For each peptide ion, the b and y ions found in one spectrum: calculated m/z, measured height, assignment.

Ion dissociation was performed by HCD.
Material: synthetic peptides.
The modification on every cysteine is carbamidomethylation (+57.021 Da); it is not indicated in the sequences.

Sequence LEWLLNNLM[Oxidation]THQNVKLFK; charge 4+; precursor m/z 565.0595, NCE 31
mz: 147.113, h: 18, assignment: y_1
mz: 243.134, h: 100, assignment: b_2
mz: 294.181, h: 23, assignment: y_2
mz: 407.265, h: 17, assignment: y_3
mz: 421.229, h: 4, assignment: y_10+++
mz: 429.213, h: 49, assignment: b_3
mz: 458.924, h: 8, assignment: y_11+++
mz: 496.938, h: 5, assignment: y_12+++
mz: 507.298, h: 12, assignment: y_8++
mz: 534.952, h: 10, assignment: y_13+++
mz: 535.360, h: 11, assignment: y_4
mz: 542.297, h: 22, assignment: b_4
mz: 557.822, h: 20, assignment: y_9++
mz: 572.647, h: 25, assignment: y_14+++
mz: 610.342, h: 11, assignment: y_15+++
mz: 631.340, h: 53, assignment: y_10++
mz: 634.429, h: 3, assignment: y_5
mz: 655.352, h: 9, assignment: b_16+++
mz: 672.368, h: 13, assignment: y_16+++
mz: 687.882, h: 27, assignment: y_11++
mz: 704.375, h: 4, assignment: b_17+++
mz: 715.382, h: 3, assignment: y_17+++
mz: 744.903, h: 43, assignment: y_12++
mz: 748.472, h: 7, assignment: y_6
mz: 769.424, h: 5, assignment: b_6
mz: 801.925, h: 88, assignment: y_13++
mz: 858.467, h: 99, assignment: y_14++
mz: 876.530, h: 8, assignment: y_7
mz: 915.009, h: 30, assignment: y_15++
mz: 1013.589, h: 4, assignment: y_8
mz: 1114.637, h: 5, assignment: y_9

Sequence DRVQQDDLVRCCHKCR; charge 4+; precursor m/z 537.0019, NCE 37
mz: 175.119, h: 100, assignment: y_1
mz: 272.135, h: 47, assignment: b_2
mz: 300.655, h: 19, assignment: y_4++
mz: 335.150, h: 48, assignment: y_2
mz: 371.204, h: 42, assignment: b_3
mz: 430.211, h: 76, assignment: y_9+++
mz: 463.245, h: 76, assignment: y_3
mz: 468.553, h: 43, assignment: y_10+++
mz: 499.262, h: 84, assignment: b_4
mz: 538.737, h: 17, assignment: y_7++
mz: 588.271, h: 53, assignment: y_8++
mz: 600.303, h: 26, assignment: y_4
mz: 604.286, h: 26, assignment: b_14+++
mz: 644.813, h: 60, assignment: y_9++
mz: 693.333, h: 15, assignment: b_11++
mz: 702.326, h: 42, assignment: y_10++
mz: 742.348, h: 31, assignment: b_6
mz: 759.840, h: 62, assignment: y_11++
mz: 760.334, h: 52, assignment: y_5
mz: 841.878, h: 15, assignment: b_13++
mz: 857.375, h: 36, assignment: b_7

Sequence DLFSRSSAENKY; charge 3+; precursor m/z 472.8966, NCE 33
mz: 182.081, h: 25, assignment: y_1
mz: 229.118, h: 64, assignment: b_2
mz: 277.134, h: 1, assignment: y_4++
mz: 310.176, h: 34, assignment: y_2
mz: 312.653, h: 1, assignment: y_5++
mz: 376.187, h: 2, assignment: b_3
mz: 397.196, h: 1, assignment: b_7++
mz: 399.685, h: 1, assignment: y_7++
mz: 424.219, h: 13, assignment: y_3
mz: 477.736, h: 4, assignment: y_8++
mz: 521.252, h: 44, assignment: y_9++
mz: 553.262, h: 4, assignment: y_4
mz: 554.257, h: 1, assignment: b_10++
mz: 594.786, h: 100, assignment: y_10++
mz: 624.299, h: 3, assignment: y_5
mz: 651.328, h: 1, assignment: y_11++
mz: 706.352, h: 1, assignment: b_6
mz: 711.331, h: 1, assignment: y_6
mz: 793.384, h: 1, assignment: b_7
mz: 798.363, h: 2, assignment: y_7
mz: 864.421, h: 1, assignment: b_8
mz: 993.464, h: 1, assignment: b_9

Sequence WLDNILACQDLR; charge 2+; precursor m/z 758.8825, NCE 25
mz: 175.119, h: 5, assignment: y_1
mz: 288.203, h: 14, assignment: y_2
mz: 300.171, h: 18, assignment: b_2
mz: 403.230, h: 5, assignment: y_3
mz: 415.198, h: 9, assignment: b_3
mz: 438.224, h: 1, assignment: y_7++
mz: 529.241, h: 12, assignment: b_4
mz: 531.289, h: 6, assignment: y_4
mz: 609.301, h: 1, assignment: y_10++
mz: 642.325, h: 25, assignment: b_5
mz: 665.843, h: 2, assignment: y_11++
mz: 691.319, h: 28, assignment: y_5
mz: 755.409, h: 7, assignment: b_6
mz: 762.356, h: 65, assignment: y_6
mz: 826.446, h: 3, assignment: b_7
mz: 875.440, h: 100, assignment: y_7
mz: 986.476, h: 1, assignment: b_8
mz: 988.524, h: 11, assignment: y_8
mz: 1102.567, h: 15, assignment: y_9
mz: 1114.535, h: 1, assignment: b_9
mz: 1217.594, h: 48, assignment: y_10
mz: 1229.562, h: 4, assignment: b_10
mz: 1330.678, h: 7, assignment: y_11
mz: 1342.646, h: 2, assignment: b_11

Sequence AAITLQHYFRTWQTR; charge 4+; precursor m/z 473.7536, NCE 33
mz: 143.081, h: 27, assignment: b_2
mz: 175.119, h: 20, assignment: y_1
mz: 256.166, h: 6, assignment: b_3
mz: 276.167, h: 7, assignment: y_2
mz: 357.213, h: 2, assignment: b_4
mz: 404.225, h: 2, assignment: y_3
mz: 432.220, h: 14, assignment: y_9+++
mz: 474.906, h: 3, assignment: y_10+++
mz: 497.764, h: 20, assignment: y_7++
mz: 512.600, h: 16, assignment: y_11+++
mz: 546.283, h: 55, assignment: y_12+++
mz: 579.296, h: 59, assignment: y_8++
mz: 583.978, h: 17, assignment: y_13+++
mz: 590.305, h: 7, assignment: y_4
mz: 607.657, h: 3, assignment: y_14+++
mz: 647.826, h: 100, assignment: y_9++
mz: 691.352, h: 7, assignment: y_5
mz: 711.855, h: 99, assignment: y_10++
mz: 768.397, h: 62, assignment: y_11++
mz: 818.921, h: 87, assignment: y_12++

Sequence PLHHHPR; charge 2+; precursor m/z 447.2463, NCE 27
mz: 175.119, h: 5, assignment: y_1
mz: 211.144, h: 6, assignment: b_2
mz: 272.172, h: 27, assignment: y_2
mz: 273.648, h: 12, assignment: y_4++
mz: 342.178, h: 100, assignment: y_5++
mz: 348.203, h: 18, assignment: b_3
mz: 398.720, h: 22, assignment: y_6++
mz: 409.231, h: 34, assignment: y_3
mz: 485.262, h: 8, assignment: b_4
mz: 546.290, h: 65, assignment: y_4
mz: 622.321, h: 10, assignment: b_5
mz: 683.348, h: 37, assignment: y_5
mz: 719.374, h: 1, assignment: b_6
mz: 796.432, h: 6, assignment: y_6

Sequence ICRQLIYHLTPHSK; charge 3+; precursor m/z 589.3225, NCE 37
mz: 147.113, h: 100, assignment: y_1
mz: 234.145, h: 32, assignment: y_2
mz: 274.122, h: 9, assignment: b_2
mz: 371.204, h: 22, assignment: y_3
mz: 468.257, h: 54, assignment: y_4
mz: 542.790, h: 19, assignment: b_8++
mz: 569.304, h: 11, assignment: y_5
mz: 671.366, h: 48, assignment: b_5
mz: 682.388, h: 17, assignment: y_6
mz: 698.382, h: 19, assignment: b_11++
mz: 784.450, h: 34, assignment: b_6
mz: 947.513, h: 59, assignment: b_7
mz: 1084.572, h: 10, assignment: b_8
mz: 1298.704, h: 8, assignment: b_10

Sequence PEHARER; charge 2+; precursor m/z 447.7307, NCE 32
mz: 175.119, h: 56, assignment: y_1
mz: 227.103, h: 15, assignment: b_2
mz: 304.162, h: 6, assignment: y_2
mz: 334.683, h: 100, assignment: y_5++
mz: 364.162, h: 8, assignment: b_3
mz: 399.204, h: 19, assignment: y_6++
mz: 435.199, h: 2, assignment: b_4
mz: 460.263, h: 5, assignment: y_3
mz: 531.300, h: 11, assignment: y_4
mz: 591.300, h: 12, assignment: b_5
mz: 668.359, h: 11, assignment: y_5
mz: 720.342, h: 19, assignment: b_6
mz: 797.401, h: 2, assignment: y_6

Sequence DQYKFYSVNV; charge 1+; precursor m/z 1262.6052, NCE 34
mz: 232.129, h: 4, assignment: y_2
mz: 244.093, h: 100, assignment: b_2
mz: 331.198, h: 1, assignment: y_3
mz: 407.156, h: 34, assignment: b_3
mz: 535.251, h: 10, assignment: b_4
mz: 581.293, h: 1, assignment: y_5
mz: 682.320, h: 49, assignment: b_5
mz: 845.383, h: 17, assignment: b_6
mz: 856.456, h: 6, assignment: y_7
mz: 932.415, h: 5, assignment: b_7
mz: 1019.520, h: 2, assignment: y_8
mz: 1031.483, h: 4, assignment: b_8
mz: 1145.526, h: 1, assignment: b_9

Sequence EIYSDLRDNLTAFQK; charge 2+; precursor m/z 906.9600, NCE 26
mz: 147.113, h: 54, assignment: y_1
mz: 243.134, h: 32, assignment: b_2
mz: 275.171, h: 83, assignment: y_2
mz: 406.197, h: 12, assignment: b_3
mz: 422.240, h: 97, assignment: y_3
mz: 493.277, h: 75, assignment: y_4
mz: 553.759, h: 5, assignment: b_9++
mz: 594.325, h: 52, assignment: y_5
mz: 603.336, h: 100, assignment: y_10++
mz: 608.256, h: 24, assignment: b_5
mz: 610.301, h: 6, assignment: b_10++
mz: 660.825, h: 25, assignment: b_11++
mz: 696.344, h: 30, assignment: b_12++
mz: 704.365, h: 7, assignment: y_12++
mz: 707.409, h: 7, assignment: y_6
mz: 769.878, h: 21, assignment: b_13++
mz: 785.897, h: 69, assignment: y_13++
mz: 821.452, h: 46, assignment: y_7
mz: 833.907, h: 18, assignment: b_14++
mz: 842.439, h: 65, assignment: y_14++
mz: 877.441, h: 19, assignment: b_7
mz: 936.479, h: 14, assignment: y_8
mz: 992.468, h: 49, assignment: b_8
mz: 1092.580, h: 6, assignment: y_9
mz: 1106.511, h: 14, assignment: b_9
mz: 1205.664, h: 37, assignment: y_10
mz: 1219.595, h: 44, assignment: b_10
mz: 1320.643, h: 48, assignment: b_11
mz: 1391.680, h: 93, assignment: b_12
mz: 1407.723, h: 14, assignment: y_12
mz: 1538.749, h: 76, assignment: b_13
mz: 1666.807, h: 16, assignment: b_14

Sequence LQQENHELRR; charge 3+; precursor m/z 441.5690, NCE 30
mz: 175.119, h: 37, assignment: y_1
mz: 242.150, h: 15, assignment: b_2
mz: 412.728, h: 7, assignment: y_6++
mz: 477.249, h: 20, assignment: y_7++
mz: 541.279, h: 100, assignment: y_8++
mz: 605.308, h: 46, assignment: y_9++

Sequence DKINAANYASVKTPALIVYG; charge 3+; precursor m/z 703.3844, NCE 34
mz: 239.103, h: 100, assignment: y_2
mz: 244.129, h: 16, assignment: b_2
mz: 338.171, h: 7, assignment: y_3
mz: 357.213, h: 10, assignment: b_3
mz: 471.256, h: 5, assignment: b_4
mz: 542.293, h: 8, assignment: b_5
mz: 613.330, h: 11, assignment: b_6
mz: 688.862, h: 6, assignment: b_13++
mz: 727.373, h: 6, assignment: b_7
mz: 737.388, h: 2, assignment: b_14++
mz: 772.907, h: 14, assignment: b_15++
mz: 829.449, h: 22, assignment: b_16++
mz: 876.470, h: 2, assignment: y_17++
mz: 885.991, h: 11, assignment: b_17++
mz: 890.437, h: 6, assignment: b_8
mz: 935.525, h: 4, assignment: b_18++
mz: 961.474, h: 8, assignment: b_9
mz: 1147.574, h: 11, assignment: b_11
mz: 1275.669, h: 3, assignment: b_12
mz: 1376.717, h: 3, assignment: b_13

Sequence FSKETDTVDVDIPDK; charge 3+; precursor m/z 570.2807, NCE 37
mz: 147.113, h: 12, assignment: y_1
mz: 235.108, h: 3, assignment: b_2
mz: 262.140, h: 14, assignment: y_2
mz: 354.664, h: 2, assignment: b_6++
mz: 359.193, h: 100, assignment: y_3
mz: 363.203, h: 2, assignment: b_3
mz: 405.187, h: 2, assignment: b_7++
mz: 472.277, h: 16, assignment: y_4
mz: 492.245, h: 6, assignment: b_4
mz: 512.235, h: 1, assignment: b_9++
mz: 587.304, h: 15, assignment: y_5
mz: 593.293, h: 5, assignment: b_5
mz: 686.372, h: 8, assignment: y_6
mz: 708.320, h: 8, assignment: b_6
mz: 801.399, h: 20, assignment: y_7
mz: 809.368, h: 10, assignment: b_7
mz: 900.467, h: 2, assignment: y_8
mz: 1023.463, h: 4, assignment: b_9